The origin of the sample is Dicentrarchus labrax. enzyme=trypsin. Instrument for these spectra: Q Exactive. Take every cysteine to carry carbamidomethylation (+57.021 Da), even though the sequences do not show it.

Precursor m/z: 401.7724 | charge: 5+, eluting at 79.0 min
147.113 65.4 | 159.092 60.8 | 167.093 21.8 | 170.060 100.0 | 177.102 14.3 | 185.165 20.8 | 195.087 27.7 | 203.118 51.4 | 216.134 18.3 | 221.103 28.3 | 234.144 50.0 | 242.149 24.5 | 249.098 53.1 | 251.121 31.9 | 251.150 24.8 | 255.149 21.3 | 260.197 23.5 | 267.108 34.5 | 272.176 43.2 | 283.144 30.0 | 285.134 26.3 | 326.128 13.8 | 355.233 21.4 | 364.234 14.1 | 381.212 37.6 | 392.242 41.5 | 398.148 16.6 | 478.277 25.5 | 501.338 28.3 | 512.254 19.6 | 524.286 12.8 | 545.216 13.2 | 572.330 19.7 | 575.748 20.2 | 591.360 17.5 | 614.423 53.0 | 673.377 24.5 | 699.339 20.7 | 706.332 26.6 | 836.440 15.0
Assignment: FMEHFYCFHGHMFSK [secure, 99%]
PTMs: only the fixed ones | Chemical formula: C94H121N23O21S3 | Calculated mass: 2003.8270 Da | Measured neutral mass: 2003.826 Da | Residues the ladder does not order: F1-H4, F5-Y6, C7-H9, G10-H11
Peak identities:
147.113 65.4 = y1 | 159.092 60.8 = ? | 167.093 21.8 = ? | 170.060 100.0 = ? | 177.102 14.3 = ? | 185.165 20.8 = ? | 195.087 27.7 = ? | 203.118 51.4 = ? | 216.134 18.3 = y2-H2O | 221.103 28.3 = ? | 234.144 50.0 = y2 | 242.149 24.5 = ? | 249.098 53.1 = ? | 251.121 31.9 = a2 | 251.150 24.8 = ? | 255.149 21.3 = ? | 260.197 23.5 = ? | 267.108 34.5 = ? | 272.176 43.2 = ? | 283.144 30.0 = ? | 285.134 26.3 = ? | 326.128 13.8 = internal GHM | 355.233 21.4 = ? | 364.234 14.1 = ? | 381.212 37.6 = y3 | 392.242 41.5 = ? | 398.148 16.6 = internal MEH | 478.277 25.5 = ? | 501.338 28.3 = ? | 512.254 19.6 = y4 | 524.286 12.8 = ? | 545.216 13.2 = b4 | 572.330 19.7 = ? | 575.748 20.2 = y9²⁺ | 591.360 17.5 = ? | 614.423 53.0 = ? | 673.377 24.5 = ? | 699.339 20.7 = ? | 706.332 26.6 = y6 | 836.440 15.0 = ?